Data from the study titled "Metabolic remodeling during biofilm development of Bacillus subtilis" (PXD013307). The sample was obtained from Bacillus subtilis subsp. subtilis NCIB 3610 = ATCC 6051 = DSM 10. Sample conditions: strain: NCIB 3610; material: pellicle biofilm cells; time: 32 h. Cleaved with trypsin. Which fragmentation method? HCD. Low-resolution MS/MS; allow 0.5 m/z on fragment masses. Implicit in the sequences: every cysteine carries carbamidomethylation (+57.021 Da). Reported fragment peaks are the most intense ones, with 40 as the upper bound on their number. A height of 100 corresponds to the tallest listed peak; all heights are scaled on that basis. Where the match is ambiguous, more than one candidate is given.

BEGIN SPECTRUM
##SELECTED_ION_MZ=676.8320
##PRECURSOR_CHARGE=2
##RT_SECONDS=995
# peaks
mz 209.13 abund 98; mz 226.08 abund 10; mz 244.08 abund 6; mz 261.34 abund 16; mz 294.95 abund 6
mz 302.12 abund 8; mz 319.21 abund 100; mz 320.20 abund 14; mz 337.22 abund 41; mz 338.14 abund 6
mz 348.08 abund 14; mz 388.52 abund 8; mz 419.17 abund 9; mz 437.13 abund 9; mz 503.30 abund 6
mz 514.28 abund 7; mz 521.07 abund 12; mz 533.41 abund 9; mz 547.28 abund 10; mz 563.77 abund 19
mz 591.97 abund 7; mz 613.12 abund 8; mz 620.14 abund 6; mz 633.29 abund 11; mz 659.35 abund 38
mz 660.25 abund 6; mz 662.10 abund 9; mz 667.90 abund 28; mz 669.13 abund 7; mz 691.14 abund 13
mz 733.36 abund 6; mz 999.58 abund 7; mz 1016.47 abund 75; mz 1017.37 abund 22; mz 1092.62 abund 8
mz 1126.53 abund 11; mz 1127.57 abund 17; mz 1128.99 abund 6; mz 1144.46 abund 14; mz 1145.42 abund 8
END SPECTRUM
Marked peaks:
| m/z | ion |
|---|---|
| 261.34 | y2 |
| 348.08 | y3 |
| 419.17 | y4 |
| 533.41 | y5 |
| 620.14 | y6 |
| 691.14 | y7 |
| 1016.47 | y10 |
| 1144.46 | y11 |
| 209.13 | b2 |
| 337.22 | b3 |
| 547.28 | b5 |
| 662.10 | b6 |
| 733.36 | b7 |
| 503.30 | b10(2+) |
| 1092.62 | b11 |
| 244.08 | y2-NH3 |
| 999.58 | y10-NH3 |
| 1126.53 | y11-H2O |
| 1127.57 | y11-NH3 |
| 563.77 | y11-H2O(2+) |
| 319.21 | b3-H2O |
| 667.90 | p-H2O(2+) |
| 1017.37 | y10 13C |
| 1145.42 | y11 13C |
Candidate: HAQPLDASNASNK
Confidence: confident
Intensity explained: 77%
Protein match: Putative hydrolase YbfO (ybfO, O31455)
Residues: 42-54
Precursor neutral mass: 1351.649 Da
Residues the ladder does not order: H1-A2, P4-L5, N12-K13